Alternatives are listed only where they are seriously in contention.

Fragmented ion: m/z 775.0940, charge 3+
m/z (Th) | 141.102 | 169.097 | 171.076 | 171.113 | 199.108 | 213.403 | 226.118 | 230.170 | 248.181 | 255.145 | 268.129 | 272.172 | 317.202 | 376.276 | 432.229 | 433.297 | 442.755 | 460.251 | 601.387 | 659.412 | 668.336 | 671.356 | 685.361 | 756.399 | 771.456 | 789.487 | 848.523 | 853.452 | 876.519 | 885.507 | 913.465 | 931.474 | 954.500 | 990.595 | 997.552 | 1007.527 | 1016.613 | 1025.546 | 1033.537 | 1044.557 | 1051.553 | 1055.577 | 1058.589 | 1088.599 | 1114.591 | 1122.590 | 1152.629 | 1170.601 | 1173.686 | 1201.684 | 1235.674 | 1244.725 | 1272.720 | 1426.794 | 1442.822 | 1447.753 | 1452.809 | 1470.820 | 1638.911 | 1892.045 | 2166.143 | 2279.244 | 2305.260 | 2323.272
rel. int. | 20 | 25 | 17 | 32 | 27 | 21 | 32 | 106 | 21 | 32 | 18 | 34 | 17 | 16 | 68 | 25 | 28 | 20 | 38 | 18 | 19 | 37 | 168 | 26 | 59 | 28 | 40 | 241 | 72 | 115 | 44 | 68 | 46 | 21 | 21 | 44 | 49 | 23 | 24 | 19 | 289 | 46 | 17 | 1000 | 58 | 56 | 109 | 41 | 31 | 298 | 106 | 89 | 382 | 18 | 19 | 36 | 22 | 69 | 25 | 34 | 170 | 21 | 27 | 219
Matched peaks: 141.102 (internal-AP-CO), 169.097 (internal-AP), 171.113 (internal-PT-CO), 199.108 (internal-PT), 226.118 (internal-PQ), 230.170 (tag ion), 255.145 (y2-NH3), 272.172 (y2), 317.202 (b1), 432.229 (b2), 460.251 (y4), 668.336 (y6-NH3), 685.361 (y6), 756.399 (y7), 789.487 (b3), 848.523 (a4), 853.452 (y8), 876.519 (b4), 954.500 (y9), 1033.537 (y10-H2O), 1051.553 (y10), 1088.599 (b6), 1122.590 (y11), 1173.686 (a7), 1201.684 (b7), 1235.674 (y12), 1244.725 (a8), 1272.720 (b8), 1442.822 (a10), 1447.753 (y14), 1452.809 (b10-H2O), 1470.820 (b10), 1638.911 (b12), 1892.045 (y16), 2323.272 (precursor)
Interpretation: [+229.1629]-SDK[+229.1629]SPDLAPTPAPQSTPR (prob. 0.99)
Calculated monoisotopic mass: 2322.2585 Da | Bond coverage: 13 of 17 | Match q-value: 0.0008 | Protein match: Eukaryotic translation initiation factor 2A (EIF2A, Q9BY44) | Neutral mass: 2322.260 Da

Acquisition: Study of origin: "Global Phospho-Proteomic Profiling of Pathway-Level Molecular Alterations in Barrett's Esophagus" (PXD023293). Sample: Homo sapiens. Recorded for this sample: material: esophageal biopsy; multiplexed: Barrett's esophagus, paired adjacent normal and non-Barrett's control biopsies. Protease used: trypsin. Acquired on Q Exactive HF-X. Fragment m/z values are singly charged equivalents where a charge could be assigned, and as recorded otherwise.